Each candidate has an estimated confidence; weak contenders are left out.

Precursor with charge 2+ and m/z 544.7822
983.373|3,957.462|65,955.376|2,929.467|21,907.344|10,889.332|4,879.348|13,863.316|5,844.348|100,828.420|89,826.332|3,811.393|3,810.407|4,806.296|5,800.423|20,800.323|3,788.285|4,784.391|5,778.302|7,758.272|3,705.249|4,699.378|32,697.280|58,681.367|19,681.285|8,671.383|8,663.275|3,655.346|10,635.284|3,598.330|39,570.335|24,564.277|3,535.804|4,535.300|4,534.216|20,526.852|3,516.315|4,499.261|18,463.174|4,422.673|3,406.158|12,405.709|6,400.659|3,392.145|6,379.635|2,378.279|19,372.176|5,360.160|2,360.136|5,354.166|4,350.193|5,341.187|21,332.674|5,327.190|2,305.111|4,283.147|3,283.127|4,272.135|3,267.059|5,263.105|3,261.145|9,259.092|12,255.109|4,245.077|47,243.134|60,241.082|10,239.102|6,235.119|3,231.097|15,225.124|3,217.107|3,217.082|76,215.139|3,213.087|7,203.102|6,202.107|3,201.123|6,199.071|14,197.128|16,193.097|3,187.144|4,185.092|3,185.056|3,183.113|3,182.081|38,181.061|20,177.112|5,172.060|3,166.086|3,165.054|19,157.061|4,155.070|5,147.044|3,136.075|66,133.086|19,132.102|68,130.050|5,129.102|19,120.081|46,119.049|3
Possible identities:
#1 DRLNVTEEL [almost certain]
Formula: C45H77N13O18 | Calculated mass: 1087.5510 Da | Precursor mass error: -1.0 ppm | Cleavages seen: 6 of 8 | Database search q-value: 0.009 | Observed mass: 1087.550 Da | Residues whose order the peaks leave open: D1-R2, L3-N4
Marked peaks:
132.102  y1
243.134  y2-H2O
255.109  b2-NH3
261.145  y2
272.135  b2
341.187  b6-H2O(2+)
350.193  b6(2+)
372.176  y3-H2O
405.709  b7-H2O(2+)
499.261  b4
570.335  a5
598.330  b5
671.383  a6
681.367  b6-H2O
699.378  b6
800.423  a7
810.407  b7-H2O
811.393  b7-NH3
828.420  b7
929.467  a8
957.462  b8

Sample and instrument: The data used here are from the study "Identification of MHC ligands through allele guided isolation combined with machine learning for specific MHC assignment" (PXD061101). The sample derives from Homo sapiens. W6/32 immunoprecipitation of MHC class I from CHAPS lysates, TFA elution, split onto C18 Sep-Pak with 5/20/35/50% ACN or sequential elution, C18 desalting; nanoLC (EASY-nLC 1200, C18-AQ, 44 min) on Orbitrap Exploris 480 / Q Exactive, DDA. Sample conditions: strain: LP-1; material: cell line MHC class I immunopeptides; extract: sequential acetonitrile elution (mix). Note that the peptides were measured with no protease digestion. The spectra were recorded with HCD fragmentation.